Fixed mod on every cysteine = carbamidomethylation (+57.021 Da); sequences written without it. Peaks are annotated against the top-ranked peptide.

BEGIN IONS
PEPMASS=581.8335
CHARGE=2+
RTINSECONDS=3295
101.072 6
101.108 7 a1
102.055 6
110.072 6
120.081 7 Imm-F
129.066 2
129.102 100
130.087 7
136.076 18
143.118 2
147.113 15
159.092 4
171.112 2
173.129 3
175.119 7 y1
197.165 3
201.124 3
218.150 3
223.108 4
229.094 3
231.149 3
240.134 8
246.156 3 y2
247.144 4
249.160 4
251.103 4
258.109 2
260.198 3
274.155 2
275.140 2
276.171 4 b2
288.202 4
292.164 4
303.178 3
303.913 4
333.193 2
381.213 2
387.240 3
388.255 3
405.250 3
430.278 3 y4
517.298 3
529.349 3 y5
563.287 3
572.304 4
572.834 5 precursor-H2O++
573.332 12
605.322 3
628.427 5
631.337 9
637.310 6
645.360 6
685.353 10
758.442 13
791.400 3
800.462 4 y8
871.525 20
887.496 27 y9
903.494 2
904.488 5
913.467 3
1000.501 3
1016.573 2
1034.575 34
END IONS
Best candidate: KFSGDVVLAAR
Probability correct: 0.99
Other contenders: nothing close
PTMs: none | Formula: C52H87N15O15 | Theoretical neutral mass: 1161.6506 Da | Mass error: +1.6 ppm | Intensity explained: 15% | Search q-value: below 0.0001 | Protein: Carbonyl reductase [NADPH] 1 (Cbr1, P48758) | Species: Mus musculus | Observed mass: 1161.652 Da
Another precursor seems to contribute: KYLLQEQLK (2+), giving y1 at 147.11, y2 at 260.20, b2 at 292.16, y3 at 388.26, b3 at 405.25, y4 at 517.30, y5 at 645.36, y6 at 758.44, y7 at 871.53, b7 at 903.49, b8 at 1016.57

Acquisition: Source organism: Mus musculus. Sample conditions: genotype: wild type; health: healthy. Protease for the digest: trypsin. The measurements used Q Exactive HF-X as the mass spectrometer and HCD for fragmentation.